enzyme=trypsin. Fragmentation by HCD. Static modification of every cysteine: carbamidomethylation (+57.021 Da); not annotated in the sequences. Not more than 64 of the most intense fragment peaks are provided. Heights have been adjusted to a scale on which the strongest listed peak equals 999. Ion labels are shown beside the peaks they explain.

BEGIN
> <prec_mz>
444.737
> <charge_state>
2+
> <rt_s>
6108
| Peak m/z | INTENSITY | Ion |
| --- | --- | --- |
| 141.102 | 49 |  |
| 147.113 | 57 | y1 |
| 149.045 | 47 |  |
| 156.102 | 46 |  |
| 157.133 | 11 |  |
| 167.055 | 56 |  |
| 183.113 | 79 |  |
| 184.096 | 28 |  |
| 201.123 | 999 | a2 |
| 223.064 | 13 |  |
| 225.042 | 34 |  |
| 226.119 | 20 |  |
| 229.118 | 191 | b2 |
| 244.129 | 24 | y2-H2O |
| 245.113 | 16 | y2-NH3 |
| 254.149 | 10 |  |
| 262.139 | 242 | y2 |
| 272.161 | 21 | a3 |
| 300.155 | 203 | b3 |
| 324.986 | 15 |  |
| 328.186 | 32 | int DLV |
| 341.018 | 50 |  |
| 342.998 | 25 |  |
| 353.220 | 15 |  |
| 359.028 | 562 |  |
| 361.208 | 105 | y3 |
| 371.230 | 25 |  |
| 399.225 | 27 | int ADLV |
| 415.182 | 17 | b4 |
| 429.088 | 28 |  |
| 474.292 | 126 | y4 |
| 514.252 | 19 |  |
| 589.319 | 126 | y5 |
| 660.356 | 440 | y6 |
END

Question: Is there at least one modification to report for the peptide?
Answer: The answer is no.

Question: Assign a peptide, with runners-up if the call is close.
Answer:
1. DLADLVDK (almost certain, 99%)